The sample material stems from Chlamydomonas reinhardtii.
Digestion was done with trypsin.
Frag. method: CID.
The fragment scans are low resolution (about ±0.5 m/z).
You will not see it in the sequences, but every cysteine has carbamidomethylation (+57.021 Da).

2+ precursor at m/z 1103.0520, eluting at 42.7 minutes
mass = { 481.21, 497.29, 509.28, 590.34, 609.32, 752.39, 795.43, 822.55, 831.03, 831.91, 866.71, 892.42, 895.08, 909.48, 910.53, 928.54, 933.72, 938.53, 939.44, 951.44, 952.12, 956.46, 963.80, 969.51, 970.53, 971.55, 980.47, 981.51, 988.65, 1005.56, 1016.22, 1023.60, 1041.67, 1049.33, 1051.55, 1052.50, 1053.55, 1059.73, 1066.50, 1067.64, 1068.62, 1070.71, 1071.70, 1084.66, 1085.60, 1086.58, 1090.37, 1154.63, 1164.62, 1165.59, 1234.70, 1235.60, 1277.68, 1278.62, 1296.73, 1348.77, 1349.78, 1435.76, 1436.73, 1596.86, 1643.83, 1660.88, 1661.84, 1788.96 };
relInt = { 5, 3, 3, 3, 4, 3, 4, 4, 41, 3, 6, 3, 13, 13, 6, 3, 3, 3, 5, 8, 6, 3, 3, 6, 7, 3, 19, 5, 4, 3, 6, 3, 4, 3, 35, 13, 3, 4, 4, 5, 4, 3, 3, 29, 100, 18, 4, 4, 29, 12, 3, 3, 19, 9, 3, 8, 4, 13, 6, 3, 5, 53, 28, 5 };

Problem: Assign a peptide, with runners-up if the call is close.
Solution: SSELGAPQSAIIAANWKCSSK 99%

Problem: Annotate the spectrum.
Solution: y4 481.21, y5 609.32, y6 795.43, y7 909.48, y8 980.47, y9 1051.55, y10 1164.62, y11 1277.68, y12 1348.77, y13 1435.76, y15 1660.88, y15^2 831.03, y17 1788.96, y17^2 895.08, y19^2 1016.22, y20^2 1059.73, b10 928.54, b11 1041.67, b12 1154.63, b14 1296.73, b16 1596.86, y7-17 892.42, y15-17 1643.83, b8-18 752.39, b11-18 1023.60, y8+i 981.51, y9+i 1052.50, y10+i 1165.59, y11+i 1278.62, y12+i 1349.78, y13+i 1436.73, y15+i 1661.84